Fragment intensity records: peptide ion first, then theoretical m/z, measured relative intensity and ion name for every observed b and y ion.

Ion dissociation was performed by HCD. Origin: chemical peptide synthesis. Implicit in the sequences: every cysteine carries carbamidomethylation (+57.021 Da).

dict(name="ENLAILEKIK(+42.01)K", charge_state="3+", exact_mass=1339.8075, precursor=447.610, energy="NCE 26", mz_array=np.array([147.113, 244.093, 279.702, 344.224, 357.177, 400.766, 457.308, 492.826, 549.368, 558.397, 606.390, 687.440, 800.524, 913.608, 984.645]), intensity_array=np.array([100, 70, 20, 60, 20, 699, 999, 939, 400, 110, 70, 300, 340, 70, 30]), annotation=["y1+", "b2+", "y4++", "y5++", "b3+", "y6++", "y7++", "y8++", "y9++", "y4+", "y10++", "y5+", "y6+", "y7+", "y8+"])

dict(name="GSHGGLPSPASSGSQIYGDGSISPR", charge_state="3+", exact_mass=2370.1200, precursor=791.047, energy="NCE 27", mz_array=np.array([145.061, 175.119, 272.172, 282.120, 339.141, 359.204, 395.696, 396.163, 431.214, 472.288, 474.730, 476.230, 509.247, 518.246, 532.772, 546.757, 559.320, 590.273, 596.801, 606.299, 616.341, 640.318, 654.302, 693.331, 710.844, 712.344, 731.368, 755.860, 788.390, 790.384, 791.379, 792.376, 820.887, 839.905, 861.421, 878.400, 906.911, 931.948, 948.453, 950.427, 951.453, 1006.969, 1035.485, 1050.485, 1064.537, 1092.507, 1179.539, 1192.596, 1279.628, 1307.597, 1336.649, 1420.682, 1423.681, 1510.713]), intensity_array=np.array([10, 20, 130, 20, 10, 240, 30, 10, 50, 60, 30, 80, 270, 20, 40, 60, 50, 110, 10, 20, 210, 30, 330, 200, 310, 20, 140, 20, 699, 60, 170, 100, 30, 70, 110, 30, 10, 30, 70, 30, 999, 10, 40, 10, 270, 40, 40, 60, 40, 80, 40, 40, 20, 10]), annotation=["b2+", "y1+", "y2+", "b3+", "b4+", "y3+", "b9++", "b5+", "b10++", "y4+", "b11++", "y9++", "b6+", "b12++", "y10++", "b13++", "y5+", "b14++", "y11++", "b7+", "y6+", "y12++", "b15++", "b8+", "b16++", "y14++", "y7+", "y15++", "y8+", "b9+", "y16++", "b17++", "b18++", "y17++", "b10+", "b19++", "b20++", "y19++", "b11+", "b21++", "y9+", "b22++", "b12+", "b23++", "y10+", "b13+", "b14+", "y11+", "y12+", "b15+", "y13+", "b16+", "y14+", "y15+"])

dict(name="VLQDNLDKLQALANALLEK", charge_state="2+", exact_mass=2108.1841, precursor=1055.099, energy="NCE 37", mz_array=np.array([147.113, 213.160, 276.155, 341.218, 389.239, 456.245, 502.324, 520.293, 570.288, 573.361, 584.322, 619.841, 676.383, 683.372, 687.404, 711.901, 758.441, 798.399, 804.441, 871.525, 926.494, 942.562, 1039.578, 1070.620, 1167.637, 1183.704, 1238.674, 1311.799, 1426.826, 1539.911, 1607.875]), intensity_array=np.array([659, 480, 649, 330, 999, 230, 470, 60, 260, 310, 370, 270, 80, 350, 330, 80, 539, 270, 270, 240, 110, 330, 340, 240, 250, 300, 170, 140, 210, 90, 70]), annotation=["y1+", "b2+", "y2+", "b3+", "y3+", "b4+", "y4+", "b9++", "b5+", "y5+", "b10++", "b11++", "b12++", "b6+", "y6+", "b13++", "y7+", "b7+", "b15++", "y8+", "b8+", "y9+", "b9+", "y10+", "b10+", "y11+", "b11+", "y12+", "y13+", "y14+", "b15+"])

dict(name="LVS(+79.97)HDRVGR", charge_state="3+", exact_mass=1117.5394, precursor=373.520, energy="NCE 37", mz_array=np.array([175.119, 213.160, 232.140, 244.159, 301.672, 331.209, 370.202, 487.310]), intensity_array=np.array([779, 90, 300, 999, 350, 569, 699, 210]), annotation=["y1+", "b2+", "y2+", "y4++", "y5++", "y3+", "y6++", "y4+"])

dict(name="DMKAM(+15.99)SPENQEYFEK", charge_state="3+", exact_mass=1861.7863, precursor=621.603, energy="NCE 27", mz_array=np.array([147.113, 247.075, 276.155, 297.125, 340.641, 375.170, 422.198, 423.224, 446.207, 453.688, 479.219, 510.710, 574.739, 586.287, 592.267, 593.242, 635.783, 680.274, 715.330, 808.867, 843.388, 906.370, 957.431, 1020.412, 1086.474, 1183.527]), intensity_array=np.array([250, 190, 290, 70, 80, 170, 70, 450, 200, 160, 170, 60, 320, 669, 639, 490, 220, 999, 769, 300, 490, 410, 959, 70, 170, 140]), annotation=["y1+", "b2+", "y2+", "b5++", "b6++", "b3+", "y6++", "y3+", "b4+", "b8++", "y7++", "b9++", "b10++", "y4+", "y9++", "b5+", "y10++", "b6+", "y5+", "y13++", "y6+", "b8+", "y7+", "b9+", "y8+", "y9+"])

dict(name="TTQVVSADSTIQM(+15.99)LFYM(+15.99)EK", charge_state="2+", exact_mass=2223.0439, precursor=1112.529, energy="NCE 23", mz_array=np.array([147.113, 276.155, 331.161, 423.191, 430.230, 529.298, 586.254, 616.330, 687.367, 733.323, 802.394, 846.407, 848.384, 889.426, 897.918, 947.452, 990.474, 993.442, 1011.482, 1121.501, 1231.616, 1234.585, 1335.632, 1378.652, 1422.664, 1491.736, 1537.691, 1608.728, 1638.804, 1695.760, 1794.829, 1801.868]), intensity_array=np.array([76, 240, 367, 594, 999, 999, 986, 253, 291, 734, 303, 316, 38, 152, 63, 139, 152, 329, 341, 835, 63, 354, 253, 126, 303, 190, 493, 177, 76, 493, 126, 51]), annotation=["y1+", "y2+", "b3+", "y3+", "b4+", "b5+", "y4+", "b6+", "b7+", "y5+", "b8+", "y6+", "y14++", "b9+", "y15++", "y16++", "b10+", "y7+", "y17++", "y8+", "b12+", "y9+", "y10+", "b13+", "y11+", "b14+", "y12+", "y13+", "b15+", "y14+", "y15+", "b16+"])

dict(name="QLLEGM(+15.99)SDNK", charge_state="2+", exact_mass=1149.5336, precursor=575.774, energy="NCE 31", mz_array=np.array([147.113, 242.150, 261.156, 355.234, 376.183, 455.203, 463.215, 484.277, 610.250, 667.272, 796.314, 909.398, 1022.482]), intensity_array=np.array([120, 310, 500, 160, 60, 160, 200, 20, 100, 999, 819, 849, 90]), annotation=["y1+", "b2+", "y2+", "b3+", "y3+", "y8++", "y4+", "b4+", "y5+", "y6+", "y7+", "y8+", "y9+"])

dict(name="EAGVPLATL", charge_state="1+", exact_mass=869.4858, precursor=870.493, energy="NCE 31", mz_array=np.array([201.087, 233.150, 258.108, 304.187, 357.177, 514.324, 567.314, 638.351, 739.398]), intensity_array=np.array([50, 40, 140, 70, 100, 999, 40, 70, 30]), annotation=["b2+", "y2+", "b3+", "y3+", "b4+", "y5+", "b6+", "b7+", "b8+"])

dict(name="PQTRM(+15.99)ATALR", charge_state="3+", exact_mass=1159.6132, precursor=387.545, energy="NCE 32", mz_array=np.array([175.119, 226.119, 242.137, 288.203, 315.655, 359.240, 401.697, 460.288, 468.258, 483.267, 531.325, 532.287, 678.360, 802.388]), intensity_array=np.array([999, 318, 136, 227, 45, 500, 45, 363, 681, 227, 409, 636, 45, 136]), annotation=["y1+", "b2+", "b4++", "y2+", "b5++", "y3+", "b7++", "y4+", "y8++", "b4+", "y5+", "y9++", "y6+", "b7+"])

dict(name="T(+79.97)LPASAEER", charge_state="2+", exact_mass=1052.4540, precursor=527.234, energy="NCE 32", mz_array=np.array([175.119, 295.105, 304.162, 380.185, 433.204, 436.727, 504.241, 591.273, 662.310, 759.363, 872.447]), intensity_array=np.array([70, 10, 110, 999, 30, 30, 30, 250, 320, 939, 90]), annotation=["y1+", "b2+", "y2+", "y7++", "y3+", "y8++", "y4+", "y5+", "y6+", "y7+", "y8+"])